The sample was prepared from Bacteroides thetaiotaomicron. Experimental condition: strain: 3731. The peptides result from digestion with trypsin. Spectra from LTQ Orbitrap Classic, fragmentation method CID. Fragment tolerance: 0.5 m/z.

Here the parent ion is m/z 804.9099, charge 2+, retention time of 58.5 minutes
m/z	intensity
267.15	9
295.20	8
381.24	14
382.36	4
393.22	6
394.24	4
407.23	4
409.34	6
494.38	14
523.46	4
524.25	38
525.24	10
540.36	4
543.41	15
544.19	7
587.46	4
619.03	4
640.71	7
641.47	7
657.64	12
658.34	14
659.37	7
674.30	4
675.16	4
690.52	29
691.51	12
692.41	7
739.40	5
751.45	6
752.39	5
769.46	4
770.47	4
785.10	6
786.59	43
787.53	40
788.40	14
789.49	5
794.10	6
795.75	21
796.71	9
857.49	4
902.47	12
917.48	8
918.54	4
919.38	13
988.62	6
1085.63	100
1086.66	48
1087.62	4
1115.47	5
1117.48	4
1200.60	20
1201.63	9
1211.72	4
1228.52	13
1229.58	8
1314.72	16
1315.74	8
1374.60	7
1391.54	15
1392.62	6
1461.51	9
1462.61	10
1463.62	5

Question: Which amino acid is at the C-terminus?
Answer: Lysine, K.

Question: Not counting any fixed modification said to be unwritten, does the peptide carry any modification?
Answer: No modification to report.

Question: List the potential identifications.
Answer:
1. MYNDPALNPVLYAK (confidence 99%)

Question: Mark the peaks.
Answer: 1085.63 y10, 1086.66 y10 13C, 524.25 b4, 690.52 y6, 795.75 precursor-H2O++, 1200.60 y11, 1314.72 y12, 543.41 y10++, 1391.54 b12, 381.24 y3 or a3, 658.34 y12++, 494.38 y4, 919.38 b8, 1228.52 b11, 902.47 b8-NH3, 691.51 y6 13C, 525.24 b4 13C, 1462.61 b13, 1201.63 y11 13C, 267.15 a2, 1315.74 y12 13C, 917.48 y8, 295.20 b2, 1229.58 b11 13C, 1374.60 b12-NH3, 988.62 y9, 1392.62 b12 13C, 409.34 b3, 1463.62 b13 13C, 1115.47 b10, 739.40 y13++, 675.16 b6-NH3, 674.30 b6-H2O, 1211.72 b11-NH3, 918.54 y8 13C

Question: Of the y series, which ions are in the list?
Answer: y4, y6, y8, y9, y10, y11, y12 and y13.

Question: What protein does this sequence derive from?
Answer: DUF4254 domain-containing protein (KQP74_19235, A0AB38UBC8), residues 187 to 200 (other genes whose proteins hold it: 4).

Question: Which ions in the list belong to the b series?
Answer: b2, b3, b4, b8, b10, b11, b12 and b13.